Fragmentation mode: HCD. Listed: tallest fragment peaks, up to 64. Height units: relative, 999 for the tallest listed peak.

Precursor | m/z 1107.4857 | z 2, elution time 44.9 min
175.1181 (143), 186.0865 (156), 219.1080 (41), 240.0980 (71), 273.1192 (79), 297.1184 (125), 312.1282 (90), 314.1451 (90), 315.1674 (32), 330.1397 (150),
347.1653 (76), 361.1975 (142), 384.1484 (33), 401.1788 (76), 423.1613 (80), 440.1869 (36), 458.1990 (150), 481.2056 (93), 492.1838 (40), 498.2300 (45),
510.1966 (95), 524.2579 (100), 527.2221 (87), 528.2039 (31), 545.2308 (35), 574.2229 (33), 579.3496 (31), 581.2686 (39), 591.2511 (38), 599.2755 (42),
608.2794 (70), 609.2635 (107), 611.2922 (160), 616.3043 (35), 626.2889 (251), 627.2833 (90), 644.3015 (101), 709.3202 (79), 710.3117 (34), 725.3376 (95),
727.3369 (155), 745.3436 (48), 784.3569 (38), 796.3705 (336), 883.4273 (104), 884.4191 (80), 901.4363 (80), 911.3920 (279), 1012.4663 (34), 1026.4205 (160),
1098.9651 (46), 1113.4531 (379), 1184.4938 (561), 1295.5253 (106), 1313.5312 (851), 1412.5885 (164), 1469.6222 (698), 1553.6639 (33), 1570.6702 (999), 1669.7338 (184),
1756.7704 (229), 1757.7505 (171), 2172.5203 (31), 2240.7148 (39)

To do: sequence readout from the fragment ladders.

From precursor m/z 1107.4857 and charge 2+, the neutral mass comes to 2212.957 Da.

y ladder (C-terminus first), start = water + proton (19.018):
y1 175.1181: +156.1003 = R
y2 361.1975: +186.0794 = W
y3 524.2579: +163.0604 = Y
y4 611.2922: +87.0343 = S
y5 725.3376: +114.0454 = N
y6 796.3705: +71.0329 = A
y7 911.3920: +115.0215 = D
y8 1026.4205: +115.0285 = D
y9 1113.4531: +87.0326 = S
y10 1184.4938: +71.0407 = A
y11 1313.5312: +129.0374 = E
y12 1412.5885: +99.0573 = V
y13 1469.6222: +57.0337 = G
y14 1570.6702: +101.0480 = T
y15 1669.7338: +99.0636 = V
y16 1756.7704: +87.0366 = S
Remaining mass between the last y ion and MH+: 457.19 = a gap that this step does not resolve

b series read N-terminus first; origin at a proton (1.007):
b(n) 330.1397: +329.1324 = a gap that this step does not resolve
b(n) 458.1990: +128.0593 = Q
b(n) 545.2308: +87.0318 = S
b(n) 644.3015: +99.0707 = V
b(n) 745.3436: +101.0421 = T
b(n) 901.4363: +156.0927 = a mass that would fit R, or G + V

These singly charged ions give only part of the sequence: [329.1324]QSVTGVEASDDANSYWR.

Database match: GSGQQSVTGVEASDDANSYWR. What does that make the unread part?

GSGQ accounts for the 329.1324 gap (calc. 329.134).
Total: 2212.962 Da calculated, 2212.957 Da from the precursor.

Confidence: 99%
Fragment assignments: y14 (1570.67) | y11 (1313.53) | y13 (1469.62) | y10 (1184.49) | y9 (1113.45) | y6 (796.37) | y7 (911.39) | b7-H2O (626.29) | y16 (1756.77) | y15 (1669.73) | y12 (1412.59) | y4 (611.29) | y8 (1026.42) | int. GQ (186.09) | b8-H2O (727.34) | b4 (330.14) | b5 (458.20) | y1 (175.12) | y2 (361.20) | y11-H2O (1295.53) | b10-H2O (883.43) | b7 (644.30) | y3 (524.26) | y5 (725.34) | int. GQQ (314.15) | b4-H2O (312.13) | b6-H2O (527.22) | b10-NH3 (884.42) | b10 (901.44) | int. SGQ (273.12) | int. SGQQ (401.18) | b8 (745.34) | parent-NH3²⁺ (1098.97) | b9-H2O (784.36) | b5-H2O (440.19) | a7 (616.30) | b6 (545.23) | b11-H2O (1012.47) | y14-NH3 (1553.66) | int. QSV (315.17) | b6-NH3 (528.20)